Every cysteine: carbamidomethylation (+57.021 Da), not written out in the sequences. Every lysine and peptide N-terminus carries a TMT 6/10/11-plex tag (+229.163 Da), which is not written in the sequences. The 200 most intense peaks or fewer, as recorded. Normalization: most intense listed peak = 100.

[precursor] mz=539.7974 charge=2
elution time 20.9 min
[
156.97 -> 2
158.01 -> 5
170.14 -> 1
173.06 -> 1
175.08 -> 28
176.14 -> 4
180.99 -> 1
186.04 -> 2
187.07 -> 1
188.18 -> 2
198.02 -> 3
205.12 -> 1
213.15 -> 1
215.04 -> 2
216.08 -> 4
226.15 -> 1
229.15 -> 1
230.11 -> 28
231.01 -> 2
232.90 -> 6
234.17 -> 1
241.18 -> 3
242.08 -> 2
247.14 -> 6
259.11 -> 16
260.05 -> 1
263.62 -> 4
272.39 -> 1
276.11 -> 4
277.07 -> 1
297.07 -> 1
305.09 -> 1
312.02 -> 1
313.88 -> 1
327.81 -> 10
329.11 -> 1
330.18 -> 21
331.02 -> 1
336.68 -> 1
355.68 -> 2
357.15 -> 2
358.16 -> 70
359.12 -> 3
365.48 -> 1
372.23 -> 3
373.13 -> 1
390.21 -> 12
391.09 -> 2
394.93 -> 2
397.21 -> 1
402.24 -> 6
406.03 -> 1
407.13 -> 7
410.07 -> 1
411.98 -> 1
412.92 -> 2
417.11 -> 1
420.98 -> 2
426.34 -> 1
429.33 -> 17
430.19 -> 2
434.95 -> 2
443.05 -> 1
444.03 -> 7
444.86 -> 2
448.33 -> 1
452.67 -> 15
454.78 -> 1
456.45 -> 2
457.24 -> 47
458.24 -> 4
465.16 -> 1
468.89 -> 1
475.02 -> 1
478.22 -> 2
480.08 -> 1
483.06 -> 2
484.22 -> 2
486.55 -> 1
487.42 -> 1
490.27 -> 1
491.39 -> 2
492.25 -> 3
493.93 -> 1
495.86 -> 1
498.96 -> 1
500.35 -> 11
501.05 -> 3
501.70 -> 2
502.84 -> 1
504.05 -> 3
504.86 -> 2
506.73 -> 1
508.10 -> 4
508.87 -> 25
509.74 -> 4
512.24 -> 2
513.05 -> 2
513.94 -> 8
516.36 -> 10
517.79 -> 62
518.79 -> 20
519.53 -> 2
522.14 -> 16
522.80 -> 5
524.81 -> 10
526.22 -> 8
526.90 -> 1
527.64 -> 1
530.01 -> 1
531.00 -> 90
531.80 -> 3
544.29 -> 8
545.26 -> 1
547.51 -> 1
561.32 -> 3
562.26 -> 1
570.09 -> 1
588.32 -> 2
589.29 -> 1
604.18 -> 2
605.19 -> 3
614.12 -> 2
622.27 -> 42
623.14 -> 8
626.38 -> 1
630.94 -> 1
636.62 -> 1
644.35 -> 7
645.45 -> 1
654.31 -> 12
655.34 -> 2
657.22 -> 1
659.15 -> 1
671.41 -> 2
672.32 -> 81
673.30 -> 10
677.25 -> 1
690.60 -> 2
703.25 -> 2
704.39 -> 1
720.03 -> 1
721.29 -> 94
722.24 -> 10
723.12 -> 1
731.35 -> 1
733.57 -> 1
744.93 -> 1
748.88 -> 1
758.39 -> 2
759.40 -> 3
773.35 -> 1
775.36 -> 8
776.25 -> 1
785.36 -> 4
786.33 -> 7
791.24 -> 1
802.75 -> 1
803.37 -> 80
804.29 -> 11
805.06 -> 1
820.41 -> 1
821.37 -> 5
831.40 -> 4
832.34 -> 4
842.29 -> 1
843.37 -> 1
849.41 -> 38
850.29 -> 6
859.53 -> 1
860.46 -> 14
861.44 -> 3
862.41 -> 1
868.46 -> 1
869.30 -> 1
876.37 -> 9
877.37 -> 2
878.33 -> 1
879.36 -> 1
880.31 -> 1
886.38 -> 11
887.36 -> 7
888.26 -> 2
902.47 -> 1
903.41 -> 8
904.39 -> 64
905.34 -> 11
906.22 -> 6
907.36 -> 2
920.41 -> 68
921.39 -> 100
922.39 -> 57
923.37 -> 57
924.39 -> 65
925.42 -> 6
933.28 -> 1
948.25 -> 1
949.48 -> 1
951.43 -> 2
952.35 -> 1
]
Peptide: QVSQMTR [99%]
Mass error: -0.1 ppm
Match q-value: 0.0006
Protein match: Myosin, heavy chain 15 (Myh15, E9Q264)
Location: 1626-1632
Species: Mus musculus
Ions assigned: 175.08 [y1]; 276.11 [y2]; 407.13 [y3]; 622.27 [y5]; 721.29 [y6]; 358.16 [b1]; 457.24 [b2]; 544.29 [b3]; 672.32 [b4]; 803.37 [b5]; 904.39 [b6]; 158.01 [y1-17]; 390.21 [y3-17]; 604.18 [y5-18]; 605.19 [y5-17]; 703.25 [y6-18]; 526.22 [b3-18]; 654.31 [b4-18]; 785.36 [b5-18]; 786.33 [b5-17]; 886.38 [b6-18]; 330.18 [a1]; 429.33 [a2]; 516.36 [a3]; 644.35 [a4]; 775.36 [a5]; 259.11 [y2-17 or y4-18(2+)]; 531.00 [p-18(2+)]; 359.12 [b1+i]; 391.09 [y3-17+i]; 458.24 [b2+i]; 545.26 [b3+i]; 623.14 [y5+i]; 673.30 [b4+i]; 722.24 [y6+i]; 804.29 [b5+i]; 905.34 [b6+i]

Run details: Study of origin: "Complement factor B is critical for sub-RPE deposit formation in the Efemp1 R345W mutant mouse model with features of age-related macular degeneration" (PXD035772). Source organism: Mus musculus. Digest: trypsin. The instrument was Orbitrap Fusion Lumos, and the fragmentation method was CID. Expect fragment mass errors of up to 0.5 m/z.